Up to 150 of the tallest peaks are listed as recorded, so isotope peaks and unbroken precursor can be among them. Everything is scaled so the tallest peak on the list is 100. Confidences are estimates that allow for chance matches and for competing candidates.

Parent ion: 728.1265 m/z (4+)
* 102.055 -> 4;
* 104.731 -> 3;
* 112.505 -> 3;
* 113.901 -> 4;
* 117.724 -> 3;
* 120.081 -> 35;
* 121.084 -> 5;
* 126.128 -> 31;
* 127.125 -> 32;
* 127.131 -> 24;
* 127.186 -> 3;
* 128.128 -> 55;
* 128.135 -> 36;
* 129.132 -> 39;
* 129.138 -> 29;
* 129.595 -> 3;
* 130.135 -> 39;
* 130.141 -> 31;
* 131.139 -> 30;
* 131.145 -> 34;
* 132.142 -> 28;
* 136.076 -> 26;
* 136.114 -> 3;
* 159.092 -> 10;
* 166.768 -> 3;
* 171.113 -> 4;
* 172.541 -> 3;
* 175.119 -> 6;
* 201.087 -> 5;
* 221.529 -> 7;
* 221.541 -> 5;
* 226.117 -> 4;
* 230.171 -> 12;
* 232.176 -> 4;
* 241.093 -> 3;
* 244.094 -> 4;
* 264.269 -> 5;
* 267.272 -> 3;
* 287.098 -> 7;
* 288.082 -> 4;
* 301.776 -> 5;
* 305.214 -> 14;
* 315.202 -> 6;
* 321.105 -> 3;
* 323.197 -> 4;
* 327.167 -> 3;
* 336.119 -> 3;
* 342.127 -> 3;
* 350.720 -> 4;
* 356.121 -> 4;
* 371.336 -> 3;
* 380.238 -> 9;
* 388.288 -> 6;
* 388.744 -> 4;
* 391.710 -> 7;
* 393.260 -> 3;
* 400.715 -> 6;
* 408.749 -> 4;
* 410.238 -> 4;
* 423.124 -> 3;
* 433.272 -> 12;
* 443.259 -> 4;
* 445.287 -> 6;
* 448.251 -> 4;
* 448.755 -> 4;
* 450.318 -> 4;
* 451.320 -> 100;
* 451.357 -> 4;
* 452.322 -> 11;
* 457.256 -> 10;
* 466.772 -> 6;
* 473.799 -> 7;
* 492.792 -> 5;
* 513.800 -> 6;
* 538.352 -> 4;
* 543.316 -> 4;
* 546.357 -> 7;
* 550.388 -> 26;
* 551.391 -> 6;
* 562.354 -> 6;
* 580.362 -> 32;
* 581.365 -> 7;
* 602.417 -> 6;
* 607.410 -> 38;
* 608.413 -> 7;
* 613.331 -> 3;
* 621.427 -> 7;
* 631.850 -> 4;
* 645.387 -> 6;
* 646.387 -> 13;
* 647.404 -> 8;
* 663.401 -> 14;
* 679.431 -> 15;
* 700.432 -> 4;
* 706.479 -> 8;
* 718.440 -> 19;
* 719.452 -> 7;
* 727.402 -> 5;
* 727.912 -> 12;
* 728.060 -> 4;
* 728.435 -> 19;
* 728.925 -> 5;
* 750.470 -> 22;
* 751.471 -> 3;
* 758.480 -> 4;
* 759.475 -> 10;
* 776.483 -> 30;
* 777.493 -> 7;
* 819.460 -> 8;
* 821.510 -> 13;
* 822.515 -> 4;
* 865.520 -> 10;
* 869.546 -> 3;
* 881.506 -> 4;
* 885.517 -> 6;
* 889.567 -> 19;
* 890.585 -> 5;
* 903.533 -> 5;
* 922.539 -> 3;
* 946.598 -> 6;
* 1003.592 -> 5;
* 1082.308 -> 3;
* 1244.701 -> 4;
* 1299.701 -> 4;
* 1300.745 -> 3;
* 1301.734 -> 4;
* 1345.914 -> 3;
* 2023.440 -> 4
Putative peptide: (tmtpro)-QLTAFGSDDGTVWDDGAYVGVK(tmtpro)
How sure: 99%
Other possibilities: n/a
Modified residues: a TMTpro tag on the N-terminus and a TMTpro tag on K22
Chemical formula: C118[13C]14H199N27[15N]4O42
From protein: PYK10-binding protein 1 (PBP1, O04314)
Protein positions: 154-175
Precursor neutral mass: 2908.477 Da
Ion assignments:
y(1) 451.320
y(2) 550.388
y(3) 607.410
y(4) 706.479
y(5) 869.546
b(1) 433.272
b(2) 546.357
b(3) 647.404
b(4) 718.440
b(5) 865.520
b(6) 922.539
b(4)-H2O 700.432
internal DGA 244.094
internal DDG 288.082
immonium F 120.081
immonium Y 136.076
immonium W 159.092
intact tag 305.214
reporter 126.128
reporter 127.125
reporter 127.131
reporter 128.128
reporter 128.135
reporter 129.132
reporter 129.138
reporter 130.135
reporter 130.141
reporter 131.139
reporter 131.145
reporter 132.142
immonium F isotope 121.084
y(1) isotope 452.322
y(2) isotope 551.391
y(3) isotope 608.413

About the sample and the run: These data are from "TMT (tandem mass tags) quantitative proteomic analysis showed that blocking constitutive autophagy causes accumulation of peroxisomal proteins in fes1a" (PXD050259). Biological source: Arabidopsis thaliana. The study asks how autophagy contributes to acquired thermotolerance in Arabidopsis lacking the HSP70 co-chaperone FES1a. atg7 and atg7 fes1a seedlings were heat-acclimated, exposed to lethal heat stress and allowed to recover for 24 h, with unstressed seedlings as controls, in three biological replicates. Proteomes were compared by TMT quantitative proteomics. Sample details: material: seedlings; medium: MS solid medium. Digested with trypsin. For these measurements the instrument was Q Exactive HF and fragmentation was done by HCD.